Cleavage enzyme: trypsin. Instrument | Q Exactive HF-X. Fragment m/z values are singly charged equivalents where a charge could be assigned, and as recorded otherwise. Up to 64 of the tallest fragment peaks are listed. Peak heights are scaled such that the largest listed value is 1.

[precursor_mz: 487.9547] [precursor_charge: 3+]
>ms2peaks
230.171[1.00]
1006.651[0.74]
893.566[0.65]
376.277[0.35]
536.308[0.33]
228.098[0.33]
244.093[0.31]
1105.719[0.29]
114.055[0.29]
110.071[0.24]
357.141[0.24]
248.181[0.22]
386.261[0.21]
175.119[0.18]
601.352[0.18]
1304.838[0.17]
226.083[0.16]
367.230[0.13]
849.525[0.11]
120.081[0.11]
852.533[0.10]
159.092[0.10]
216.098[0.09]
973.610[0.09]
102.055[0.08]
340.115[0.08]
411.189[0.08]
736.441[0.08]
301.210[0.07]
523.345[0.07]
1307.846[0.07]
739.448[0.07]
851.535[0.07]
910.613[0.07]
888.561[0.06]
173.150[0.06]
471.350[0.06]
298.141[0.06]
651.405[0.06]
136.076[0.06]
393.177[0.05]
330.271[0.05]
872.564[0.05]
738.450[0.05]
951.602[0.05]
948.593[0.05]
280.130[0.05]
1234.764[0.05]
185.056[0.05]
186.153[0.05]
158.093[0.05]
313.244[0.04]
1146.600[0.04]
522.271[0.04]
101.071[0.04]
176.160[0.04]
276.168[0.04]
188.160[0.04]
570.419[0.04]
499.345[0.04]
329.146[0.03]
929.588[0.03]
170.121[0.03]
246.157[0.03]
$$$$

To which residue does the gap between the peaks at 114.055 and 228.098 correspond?
They sit 114.043 apart, and that matches asparagine (N) (residue mass 114.043).

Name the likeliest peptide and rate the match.
1. (ac)-ANEVIK(tmt)C(cam)K(tmt) | 99%

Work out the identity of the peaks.
102.055 -> immonium E; 114.055 -> b1; 228.098 -> b2; 230.171 -> tag ion; 329.146 -> a3; 340.115 -> b3-NH3; 357.141 -> b3; 376.277 -> y1; 536.308 -> y2; 570.419 -> internal VIK(tmt); 893.566 -> y3; 1006.651 -> y4; 1105.719 -> y5; 1234.764 -> y6

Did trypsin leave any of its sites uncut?
Total missed: 1 (after K6).

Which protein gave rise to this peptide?
Alcohol dehydrogenase class-3 (ADH5, P11766), residues 2 to 9.